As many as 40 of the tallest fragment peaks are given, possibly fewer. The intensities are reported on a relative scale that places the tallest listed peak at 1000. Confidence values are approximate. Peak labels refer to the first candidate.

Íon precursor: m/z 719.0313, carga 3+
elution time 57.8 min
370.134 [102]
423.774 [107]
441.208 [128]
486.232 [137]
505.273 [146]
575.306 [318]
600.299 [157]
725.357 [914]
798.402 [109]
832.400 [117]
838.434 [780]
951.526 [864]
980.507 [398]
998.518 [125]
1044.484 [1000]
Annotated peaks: {"y5": 575.306, "y8 +GEA": 832.400, "y10 +PD": 1044.484, "b6": 600.299, "b8 +PT": 798.402, "b10 +VT": 998.518, "b10-H2O": 980.507}
Best hit: LDDKGAPTVTIPDGEAPTETK
Estimated confidence: 0.90
Not ruled out: none in contention
Modified residues: none
Molecular formula: C92H151N23O36
Matched intensity: 41%
Bonds covered: 6 of 20
From protein: Peptidyl-prolyl cis-trans isomerase (F6W70_06600, A0AAD3X4C4)
Precursor neutral mass: 2154.072 Da
Order not fixed by the main ion series: L1-A6, P7-T8, V9-T10, P12-D13, G14-A16, P17-K21

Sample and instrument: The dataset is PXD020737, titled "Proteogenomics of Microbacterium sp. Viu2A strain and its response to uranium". Organism: Microbacterium sp. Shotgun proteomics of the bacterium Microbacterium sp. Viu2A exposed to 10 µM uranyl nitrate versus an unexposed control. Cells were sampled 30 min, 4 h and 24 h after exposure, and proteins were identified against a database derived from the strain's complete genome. Sample conditions: strain: Viu2A. Proteolysis was carried out with trypsin. The data come from Q Exactive HF.